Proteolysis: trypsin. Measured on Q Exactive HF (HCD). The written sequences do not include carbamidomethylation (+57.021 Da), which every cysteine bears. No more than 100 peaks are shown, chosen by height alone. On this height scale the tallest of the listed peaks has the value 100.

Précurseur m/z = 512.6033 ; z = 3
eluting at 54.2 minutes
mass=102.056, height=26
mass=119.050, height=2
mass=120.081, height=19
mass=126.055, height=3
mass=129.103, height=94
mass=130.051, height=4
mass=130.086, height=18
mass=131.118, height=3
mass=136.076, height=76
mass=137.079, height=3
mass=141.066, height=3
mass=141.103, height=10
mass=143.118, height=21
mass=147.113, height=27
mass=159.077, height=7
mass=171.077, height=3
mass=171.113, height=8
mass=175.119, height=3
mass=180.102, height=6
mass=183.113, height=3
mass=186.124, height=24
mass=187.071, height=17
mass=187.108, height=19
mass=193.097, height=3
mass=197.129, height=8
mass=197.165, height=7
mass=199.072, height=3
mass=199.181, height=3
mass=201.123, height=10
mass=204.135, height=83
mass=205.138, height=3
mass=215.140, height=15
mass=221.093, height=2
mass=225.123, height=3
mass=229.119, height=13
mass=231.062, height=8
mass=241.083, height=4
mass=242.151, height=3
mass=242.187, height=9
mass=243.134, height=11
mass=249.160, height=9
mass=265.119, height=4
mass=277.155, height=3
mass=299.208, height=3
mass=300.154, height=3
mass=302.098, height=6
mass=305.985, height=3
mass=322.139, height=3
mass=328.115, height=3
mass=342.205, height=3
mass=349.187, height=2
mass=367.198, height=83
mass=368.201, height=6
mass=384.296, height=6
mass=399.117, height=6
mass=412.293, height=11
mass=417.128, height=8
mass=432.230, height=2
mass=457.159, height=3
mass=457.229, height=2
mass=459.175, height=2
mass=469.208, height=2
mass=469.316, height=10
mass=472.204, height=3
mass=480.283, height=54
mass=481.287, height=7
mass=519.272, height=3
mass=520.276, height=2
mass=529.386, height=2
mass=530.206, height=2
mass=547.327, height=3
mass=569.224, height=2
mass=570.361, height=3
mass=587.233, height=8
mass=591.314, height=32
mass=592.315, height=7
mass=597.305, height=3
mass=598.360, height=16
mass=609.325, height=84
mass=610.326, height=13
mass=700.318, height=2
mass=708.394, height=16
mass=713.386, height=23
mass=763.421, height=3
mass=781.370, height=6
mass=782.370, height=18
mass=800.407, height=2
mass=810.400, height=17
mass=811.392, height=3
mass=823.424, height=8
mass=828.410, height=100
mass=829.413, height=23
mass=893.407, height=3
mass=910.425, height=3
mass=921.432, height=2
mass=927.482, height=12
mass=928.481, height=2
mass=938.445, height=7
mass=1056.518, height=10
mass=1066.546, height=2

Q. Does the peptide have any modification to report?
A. No reportable modification.

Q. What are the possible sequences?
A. KLGLGEDDVELYGK (99%)

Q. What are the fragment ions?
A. 102.056 immonium E, 129.103 y1-H2O, 130.086 y1-NH3, 136.076 immonium Y, 137.079 immonium Y M+1, 141.103 b3-H2O++, 143.118 int LG-CO, 147.113 y1, 159.077 int GE-CO, 171.113 int LG, 186.124 y2-H2O, 187.071 int GE, 187.108 y2-NH3, 193.097 int YG-CO, 201.123 int VE-CO, 204.135 y2, 205.138 y2 M+1, 215.140 int EL-CO, 221.093 int YG, 225.123 int EL-H2O, 229.119 int VE, 231.062 int DD, 242.187 b2, 243.134 int EL, 249.160 int LY-CO, 277.155 int LY, 299.208 b3, 300.154 int LGE, 302.098 int GED, 342.205 int VEL, 349.187 y3-H2O, 367.198 y3, 368.201 y3 M+1, 384.296 a4, 412.293 b4, 417.128 int GEDD, 457.229 int DVEL, 459.175 int EDDV, 469.316 b5, 480.283 y4, 481.287 y4 M+1, 570.361 a6, 591.314 y5-H2O, 592.315 y5-H2O M+1, 598.360 b6, 609.325 y5, 610.326 y5 M+1, 708.394 y6, 713.386 b7, 810.400 b8-H2O, 811.392 b8-NH3, 823.424 y7, 828.410 b8, 829.413 b8 M+1, 927.482 b9, 928.481 b9 M+1, 938.445 y8, 1056.518 b10

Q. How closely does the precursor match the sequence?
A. Using the theoretical m/z of 512.6032, one obtains an error of +0.1 ppm.

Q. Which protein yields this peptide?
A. Formate--tetrahydrofolate ligase (fhs, Q189R2), residues 24 to 37.